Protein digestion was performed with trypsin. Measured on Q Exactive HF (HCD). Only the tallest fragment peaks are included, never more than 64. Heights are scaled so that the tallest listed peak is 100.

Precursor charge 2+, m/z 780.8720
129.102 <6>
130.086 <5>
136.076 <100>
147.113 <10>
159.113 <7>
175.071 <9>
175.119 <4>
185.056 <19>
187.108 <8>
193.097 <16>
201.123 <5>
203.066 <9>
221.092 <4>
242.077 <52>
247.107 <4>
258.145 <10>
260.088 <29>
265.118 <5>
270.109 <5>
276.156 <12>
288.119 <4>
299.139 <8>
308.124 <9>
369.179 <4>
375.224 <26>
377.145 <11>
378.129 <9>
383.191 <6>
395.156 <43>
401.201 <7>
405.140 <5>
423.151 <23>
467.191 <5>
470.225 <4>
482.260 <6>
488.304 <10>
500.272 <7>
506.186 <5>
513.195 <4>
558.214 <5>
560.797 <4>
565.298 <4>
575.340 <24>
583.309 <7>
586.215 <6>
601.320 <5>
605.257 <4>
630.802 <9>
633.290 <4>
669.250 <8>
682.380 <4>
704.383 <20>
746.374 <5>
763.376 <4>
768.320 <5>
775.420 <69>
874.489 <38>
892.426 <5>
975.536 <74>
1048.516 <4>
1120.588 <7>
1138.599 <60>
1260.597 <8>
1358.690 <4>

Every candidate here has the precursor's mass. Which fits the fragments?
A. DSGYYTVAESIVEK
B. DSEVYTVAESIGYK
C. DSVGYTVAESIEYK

A: DSGYYTVAESIVEK.

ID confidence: confident, 99%
Matched peaks: y1 at 147.113 | y2 at 276.156 | y3 at 375.224 | y4 at 488.304 | y5 at 575.340 | y6 at 704.383 | y7 at 775.420 | y8 at 874.489 | y9 at 975.536 | y10 at 1138.599 | y12 at 1358.690 | b2 at 203.066 | b3 at 260.088 | b4 at 423.151 | b5 at 586.215 | y1-H2O at 129.102 | y1-NH3 at 130.086 | y2-H2O at 258.145 | y10-H2O at 1120.588 | y10-H2O(2+) at 560.797 | b2-H2O at 185.056 | b3-H2O at 242.077 | b4-H2O at 405.140 | b6-H2O at 669.250 | b7-H2O at 768.320 | a2 at 175.071 | a4 at 395.156 | int(GY-CO) at 193.097 | int(TV) at 201.123 | int(GY) at 221.092 | int(YT-H2O) at 247.107 | int(YT) at 265.118 | int(AES-H2O) at 270.109 | int(AES) at 288.119 | int(SGY) at 308.124 | int(TVAE) at 401.201 | immonium Y at 136.076